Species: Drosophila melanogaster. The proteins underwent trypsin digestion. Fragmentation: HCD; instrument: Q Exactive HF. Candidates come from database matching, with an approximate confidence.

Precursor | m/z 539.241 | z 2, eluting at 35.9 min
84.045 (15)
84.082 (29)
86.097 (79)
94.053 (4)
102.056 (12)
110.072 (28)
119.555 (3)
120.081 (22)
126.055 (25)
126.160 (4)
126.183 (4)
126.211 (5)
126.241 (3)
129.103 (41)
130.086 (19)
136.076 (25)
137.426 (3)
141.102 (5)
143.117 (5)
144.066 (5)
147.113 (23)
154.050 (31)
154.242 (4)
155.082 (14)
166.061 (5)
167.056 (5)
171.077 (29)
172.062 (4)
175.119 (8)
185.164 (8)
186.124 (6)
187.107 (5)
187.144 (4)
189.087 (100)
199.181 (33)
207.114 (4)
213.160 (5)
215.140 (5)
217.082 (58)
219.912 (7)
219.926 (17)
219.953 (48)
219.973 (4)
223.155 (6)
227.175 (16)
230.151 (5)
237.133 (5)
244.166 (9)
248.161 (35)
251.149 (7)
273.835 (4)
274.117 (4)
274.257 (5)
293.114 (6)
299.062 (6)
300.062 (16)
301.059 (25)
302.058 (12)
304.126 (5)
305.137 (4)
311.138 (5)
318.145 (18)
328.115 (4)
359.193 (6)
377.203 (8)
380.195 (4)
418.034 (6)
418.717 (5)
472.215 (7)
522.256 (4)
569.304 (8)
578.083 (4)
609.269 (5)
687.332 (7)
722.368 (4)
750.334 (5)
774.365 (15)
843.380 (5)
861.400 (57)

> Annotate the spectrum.
| m/z | ion |
|---|---|
| 84.045 | immonium E-H2O |
| 84.082 | immonium K-NH3 |
| 102.056 | immonium E |
| 120.081 | immonium F |
| 129.103 | y(1)-H2O |
| 130.086 | y(1)-NH3 |
| 136.076 | immonium Y |
| 147.113 | y(1) |
| 189.087 | a(2) |
| 217.082 | b(2) |
| 230.151 | y(2)-H2O |
| 248.161 | y(2) |
| 359.193 | y(3)-H2O |
| 377.203 | y(3) |
| 522.256 | y(4)-H2O |
| 687.332 | y(5) |
| 774.365 | y(6) |
| 861.400 | y(7) |

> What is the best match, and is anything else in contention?
SESSFYETK (firm)